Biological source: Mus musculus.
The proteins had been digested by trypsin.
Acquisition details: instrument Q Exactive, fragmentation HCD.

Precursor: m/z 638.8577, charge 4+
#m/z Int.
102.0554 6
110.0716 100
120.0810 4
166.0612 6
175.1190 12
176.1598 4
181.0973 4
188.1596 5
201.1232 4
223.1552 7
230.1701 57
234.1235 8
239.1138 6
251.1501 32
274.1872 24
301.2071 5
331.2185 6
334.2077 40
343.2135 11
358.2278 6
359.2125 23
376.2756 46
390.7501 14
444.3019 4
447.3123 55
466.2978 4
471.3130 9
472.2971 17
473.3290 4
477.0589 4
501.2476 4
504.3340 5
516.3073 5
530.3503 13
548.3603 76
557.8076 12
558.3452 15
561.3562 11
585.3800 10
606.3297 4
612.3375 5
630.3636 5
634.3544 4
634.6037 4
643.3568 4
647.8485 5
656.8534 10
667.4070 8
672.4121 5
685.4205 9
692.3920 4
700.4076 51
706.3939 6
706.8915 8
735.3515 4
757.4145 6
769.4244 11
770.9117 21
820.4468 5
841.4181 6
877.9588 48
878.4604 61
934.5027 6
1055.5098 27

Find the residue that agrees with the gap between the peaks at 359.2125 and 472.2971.
A residue mass of 113.0841, that of leucine or isoleucine (L/I), matches the observed gap of 113.0846.

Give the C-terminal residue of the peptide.
K, that is, lysine.

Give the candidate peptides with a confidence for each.
[+229.1629]-EILDSRGNPTVEVDLHTAK[+229.1629]
Posterior probability: 0.99

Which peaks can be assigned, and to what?
imm. E	102.06
imm. H	110.07
int TV	201.12
int LH-CO	223.16
tag ion	230.17
int HT	239.11
int LH	251.15
a1	331.22
y4-H2O^2	334.21
y4^2	343.21
b1	359.21
y1	376.28
y5-H2O^2	390.75
a2	444.30
y2	447.31
b2	472.30
y3-H2O	530.35
y3	548.36
b8^2	557.81
b3	585.38
b9^2	606.33
precursor-H2O^4	634.35
precursor-NH3^4	634.60
b10-H2O^2	647.85
b10^2	656.85
y4-H2O	667.41
a4	672.41
y4	685.42
b4	700.41
b11^2	706.39
b11^2 iso1	706.89
b5-H2O	769.42
b12^2	770.91
b13^2	820.45
b14^2	877.96
b14^2 iso1	878.46
b15^2	934.50

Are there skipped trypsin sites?
Total missed: 1 (after R6).

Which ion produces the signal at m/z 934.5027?
Assignment for m/z 934.5027: b15^2, i.e. the first 15 residues (EILDSRGNPTVEVDL), charge 2+.

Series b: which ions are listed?
b1, b2, b3, b4, b8, b9, b10, b11, b12, b13, b14 and b15.